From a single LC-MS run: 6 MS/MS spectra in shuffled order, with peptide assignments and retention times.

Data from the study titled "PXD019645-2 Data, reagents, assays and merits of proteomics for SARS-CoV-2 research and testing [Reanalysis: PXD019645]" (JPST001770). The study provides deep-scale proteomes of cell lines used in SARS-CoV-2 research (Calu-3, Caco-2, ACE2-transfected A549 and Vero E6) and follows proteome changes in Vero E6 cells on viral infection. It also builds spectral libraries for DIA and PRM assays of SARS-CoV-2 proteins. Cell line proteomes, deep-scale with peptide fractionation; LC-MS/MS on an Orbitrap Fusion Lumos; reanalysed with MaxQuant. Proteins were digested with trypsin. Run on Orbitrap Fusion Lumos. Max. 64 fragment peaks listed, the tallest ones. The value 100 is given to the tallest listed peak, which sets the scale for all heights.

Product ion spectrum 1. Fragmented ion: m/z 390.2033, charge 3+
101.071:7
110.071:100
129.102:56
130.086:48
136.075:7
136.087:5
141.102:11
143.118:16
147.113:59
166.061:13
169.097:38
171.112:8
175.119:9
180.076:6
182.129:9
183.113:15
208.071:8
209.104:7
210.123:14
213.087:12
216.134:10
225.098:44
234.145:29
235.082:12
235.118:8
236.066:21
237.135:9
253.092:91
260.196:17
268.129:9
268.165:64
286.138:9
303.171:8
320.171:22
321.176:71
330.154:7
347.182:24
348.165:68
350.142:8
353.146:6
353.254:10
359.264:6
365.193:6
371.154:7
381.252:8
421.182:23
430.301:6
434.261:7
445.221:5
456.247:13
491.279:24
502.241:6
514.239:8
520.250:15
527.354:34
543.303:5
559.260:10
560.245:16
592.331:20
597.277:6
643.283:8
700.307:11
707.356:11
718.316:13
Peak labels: 147.113 y_1; 234.145 y_2; 321.176 y_3; 434.261 y_4; 491.279 y_5; 592.331 y_6; 707.356 y_7; 365.193 b_3; 129.102 y_1-H2O; 130.086 y_1-NH3; 216.134 y_2-H2O; 210.123 b_2-H2O; 347.182 b_3-H2O; 348.165 b_3-NH3; 445.221 b_4-NH3; 559.260 b_5-H2O; 560.245 b_5-NH3; 718.316 b_7-NH3; 101.071 a_1; 143.118 int GI-CO; 171.112 int GI; 213.087 int PD; 235.118 int HP; 237.135 int VH; 371.154 int PDTG; 110.071 H immonium
Peptide matches:
1. QVHPDTGISSK [0.99]
Looks chimeric with: DHPAVIK, 2+, precursor 390.22. Ions: 253.092 b_2; 260.196 y_2; 359.264 y_3; 421.182 b_4; 430.301 y_4; 520.250 b_5; 527.354 y_5
Recorded at 3.4 min

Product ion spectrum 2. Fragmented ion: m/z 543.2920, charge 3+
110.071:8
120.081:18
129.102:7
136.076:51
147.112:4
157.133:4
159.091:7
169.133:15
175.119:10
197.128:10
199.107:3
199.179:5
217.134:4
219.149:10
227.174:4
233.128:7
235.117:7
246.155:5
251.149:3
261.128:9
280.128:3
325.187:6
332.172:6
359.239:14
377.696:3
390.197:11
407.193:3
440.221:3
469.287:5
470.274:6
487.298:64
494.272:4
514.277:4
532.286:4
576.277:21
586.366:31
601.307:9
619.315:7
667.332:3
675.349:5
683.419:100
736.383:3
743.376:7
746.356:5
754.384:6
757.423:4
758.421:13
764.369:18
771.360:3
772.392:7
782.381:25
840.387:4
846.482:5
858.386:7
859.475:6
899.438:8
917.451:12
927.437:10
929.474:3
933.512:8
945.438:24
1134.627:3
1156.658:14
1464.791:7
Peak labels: 175.119 y_1; 246.155 y_2; 359.239 y_3; 487.298 y_4; 586.366 y_5; 683.419 y_6; 846.482 y_7; 933.512 y_8; 1464.791 y_13; 782.381 b_7; 945.438 b_8; 469.287 y_4-H2O; 470.274 y_4-NH3; 764.369 b_7-H2O; 927.437 b_8-H2O; 233.128 a_2; 754.384 a_7; 917.451 a_8; 169.133 int PV-CO; 197.128 int PV; 235.117 int PH; 325.187 int PVQ; 332.172 int PPH; 532.286 int PPHSL; 619.315 int PPHSLS; 110.071 H immonium; 136.076 Y immonium
Peptide matches:
1. YPPHSLSYPVQIAR [0.99]
Recorded at 9.4 min

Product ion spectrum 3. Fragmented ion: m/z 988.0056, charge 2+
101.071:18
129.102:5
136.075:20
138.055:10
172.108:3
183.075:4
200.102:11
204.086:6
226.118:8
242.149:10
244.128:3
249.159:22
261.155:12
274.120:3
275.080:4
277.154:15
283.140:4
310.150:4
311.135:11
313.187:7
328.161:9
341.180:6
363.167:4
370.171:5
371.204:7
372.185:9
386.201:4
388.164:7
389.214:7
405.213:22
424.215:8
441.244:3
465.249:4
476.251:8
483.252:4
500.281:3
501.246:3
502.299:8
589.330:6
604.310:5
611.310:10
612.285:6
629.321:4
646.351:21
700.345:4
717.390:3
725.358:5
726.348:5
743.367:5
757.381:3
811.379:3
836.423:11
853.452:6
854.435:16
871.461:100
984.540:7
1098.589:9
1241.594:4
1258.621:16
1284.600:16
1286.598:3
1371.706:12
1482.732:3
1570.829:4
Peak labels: 261.155 y_2; 389.214 y_3; 502.299 y_4; 589.330 y_5; 646.351 y_6; 871.461 y_8; 984.540 y_9; 1098.589 y_10; 1258.621 y_11; 1371.706 y_12; 277.154 b_2; 405.213 b_3; 476.251 b_4; 604.310 b_5; 717.390 b_6; 129.102 y_1-H2O; 244.128 y_2-NH3; 371.204 y_3-H2O; 372.185 y_3-NH3; 629.321 y_6-NH3; 757.381 y_7-NH3; 853.452 y_8-H2O; 854.435 y_8-NH3; 1241.594 y_11-NH3; 1482.732 y_13-NH3; 249.159 a_2; 172.108 int QA-CO; 200.102 int QA; 226.118 int PQ; 242.149 int LQ; 274.120 int LC(+57.02); 275.080 int C(+57.02)N; 283.140 int PQG; 313.187 int LQA; 328.161 int QAQ; 370.171 int PQGS; 386.201 int QGSL; 388.164 int LC(+57.02)N; 441.244 int LQAQ; 483.252 int PQGSL; 501.246 int LC(+57.02)NL; 611.310 int PQGSLQ; 101.071 Q immonium; 136.075 Y immonium
Peptide matches:
1. YLQAQLC(+57.02)NLPQGSLQNK [0.99]
Recorded at 10.8 min

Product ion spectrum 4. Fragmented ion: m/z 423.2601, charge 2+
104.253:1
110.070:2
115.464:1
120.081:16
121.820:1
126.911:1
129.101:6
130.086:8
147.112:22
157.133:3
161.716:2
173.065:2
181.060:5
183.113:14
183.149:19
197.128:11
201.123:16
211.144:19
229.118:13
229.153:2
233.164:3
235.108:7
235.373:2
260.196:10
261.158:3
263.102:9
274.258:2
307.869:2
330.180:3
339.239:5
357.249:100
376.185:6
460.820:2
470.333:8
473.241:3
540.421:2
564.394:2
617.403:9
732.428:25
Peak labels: 147.112 y_1; 260.196 y_2; 357.249 y_3; 470.333 y_4; 617.403 y_5; 732.428 y_6; 229.118 b_2; 376.185 b_3; 129.101 y_1-H2O; 130.086 y_1-NH3; 339.239 y_3-H2O; 201.123 a_2; 183.149 int LP-CO; 211.144 int LP; 233.164 int FL-CO; 235.108 int DF-CO; 261.158 int FL; 263.102 int DF; 473.241 int DFLP; 120.081 F immonium
Peptide matches:
1. LDFLPLK [0.99]
Recorded at 13.4 min

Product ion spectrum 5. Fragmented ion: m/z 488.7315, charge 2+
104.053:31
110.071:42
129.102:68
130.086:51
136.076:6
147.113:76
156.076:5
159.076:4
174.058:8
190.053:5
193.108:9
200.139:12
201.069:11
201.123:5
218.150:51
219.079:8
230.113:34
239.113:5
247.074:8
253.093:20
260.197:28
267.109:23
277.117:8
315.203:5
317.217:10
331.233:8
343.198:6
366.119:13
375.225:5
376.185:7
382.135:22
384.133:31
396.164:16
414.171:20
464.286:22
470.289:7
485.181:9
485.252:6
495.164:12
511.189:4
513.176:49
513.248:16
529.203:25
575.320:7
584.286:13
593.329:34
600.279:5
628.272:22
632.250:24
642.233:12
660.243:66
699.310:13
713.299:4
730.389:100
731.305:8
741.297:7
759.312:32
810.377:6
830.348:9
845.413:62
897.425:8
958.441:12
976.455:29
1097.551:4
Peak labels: 147.113 y_1; 218.150 y_2; 317.217 y_3; 464.286 y_4; 593.329 y_5; 730.389 y_6; 845.413 y_7; 247.074 b_2; 384.133 b_3; 513.176 b_4; 660.243 b_5; 759.312 b_6; 830.348 b_7; 129.102 y_1-H2O; 130.086 y_1-NH3; 200.139 y_2-H2O; 201.123 y_2-NH3; 575.320 y_5-H2O; 366.119 b_3-H2O; 495.164 b_4-H2O; 642.233 b_5-H2O; 741.297 b_6-H2O; 219.079 a_2; 485.181 a_4; 632.250 a_5; 976.455 precursor; 239.113 int HE-CO; 253.093 int DH; 267.109 int HE; 277.117 int EF; 376.185 int EFV; 382.135 int DHE; 513.248 int HEFV; 529.203 int DHEF; 104.053 M immonium; 110.071 H immonium
Peptide matches:
1. MDHEFVAK [0.99]
Recorded at 4.8 min

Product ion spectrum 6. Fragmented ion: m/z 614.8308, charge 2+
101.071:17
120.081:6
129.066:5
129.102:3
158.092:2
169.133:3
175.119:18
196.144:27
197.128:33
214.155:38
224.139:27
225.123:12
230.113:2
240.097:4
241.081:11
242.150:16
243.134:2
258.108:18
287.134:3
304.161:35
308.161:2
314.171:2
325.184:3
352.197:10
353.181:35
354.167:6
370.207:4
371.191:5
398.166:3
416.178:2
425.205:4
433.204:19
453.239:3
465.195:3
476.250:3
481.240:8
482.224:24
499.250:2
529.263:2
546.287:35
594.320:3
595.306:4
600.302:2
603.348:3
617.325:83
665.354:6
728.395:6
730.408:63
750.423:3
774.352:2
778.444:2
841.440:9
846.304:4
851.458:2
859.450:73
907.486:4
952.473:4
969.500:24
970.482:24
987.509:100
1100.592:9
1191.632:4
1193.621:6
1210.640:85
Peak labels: 175.119 y_1; 304.161 y_2; 433.204 y_3; 546.287 y_4; 617.325 y_5; 730.408 y_6; 859.450 y_7; 987.509 y_8; 1100.592 y_9; 242.150 b_2; 370.207 b_3; 499.250 b_4; 158.092 y_1-NH3; 287.134 y_2-NH3; 416.178 y_3-NH3; 529.263 y_4-NH3; 600.302 y_5-NH3; 841.440 y_7-H2O; 969.500 y_8-H2O; 970.482 y_8-NH3; 224.139 b_2-H2O; 225.123 b_2-NH3; 352.197 b_3-H2O; 353.181 b_3-NH3; 481.240 b_4-H2O; 482.224 b_4-NH3; 594.320 b_5-H2O; 595.306 b_5-NH3; 665.354 b_6-H2O; 778.444 b_7-H2O; 907.486 b_8-H2O; 101.071 a_1; 214.155 a_2; 230.113 int QE-CO; 240.097 int QE-H2O; 243.134 int EL; 258.108 int QE; 314.171 int ELA; 371.191 int LQE
Peptide matches:
1. QLQELALEER [0.99]
Recorded at 9.4 min